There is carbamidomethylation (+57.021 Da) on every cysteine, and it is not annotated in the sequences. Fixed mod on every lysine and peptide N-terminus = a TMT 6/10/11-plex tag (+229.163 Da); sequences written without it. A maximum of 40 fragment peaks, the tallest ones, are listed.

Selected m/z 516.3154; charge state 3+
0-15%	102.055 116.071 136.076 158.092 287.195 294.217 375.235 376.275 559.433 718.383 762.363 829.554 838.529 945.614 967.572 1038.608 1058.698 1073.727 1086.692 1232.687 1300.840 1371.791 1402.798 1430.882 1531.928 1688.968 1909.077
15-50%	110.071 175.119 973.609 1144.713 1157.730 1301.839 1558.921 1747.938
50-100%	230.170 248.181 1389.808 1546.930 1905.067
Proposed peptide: KLEGSIAASGR
Estimated probability: 99%
Modifications: only the fixed ones | Chemical formula: C61[13C]8H121N17[15N]2O20 | Monoisotopic mass: 1545.9244 Da | Precursor mass error: -0.0 ppm | Explained intensity: 39% | Bonds covered: 6 of 10 | Organism: Homo sapiens | Measured neutral mass: 1545.924 Da | Residues whose order the peaks leave open: L2-E3, G4-S5, A8-G10
What each peak is: {"precursor": 1546.930, "cleaved tag": 230.170, "y1": 175.119, "b7": 1157.730, "b5": 973.609, "a1": 559.433, "y1-NH3": 158.092, "a6": 1058.698, "b6": 1086.692, "b3": 829.554, "imm E": 102.055, "y8": 718.383, "b1^2": 294.217, "a5": 945.614}

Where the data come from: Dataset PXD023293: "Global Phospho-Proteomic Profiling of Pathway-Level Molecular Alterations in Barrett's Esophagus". Origin (species): Homo sapiens. Experimental condition: material: esophageal biopsy; multiplexed: Barrett's esophagus, paired adjacent normal and non-Barrett's control biopsies. Digestion: trypsin. The peptides were measured on Q Exactive HF-X. Note that fragments of known charge are reported as if singly charged.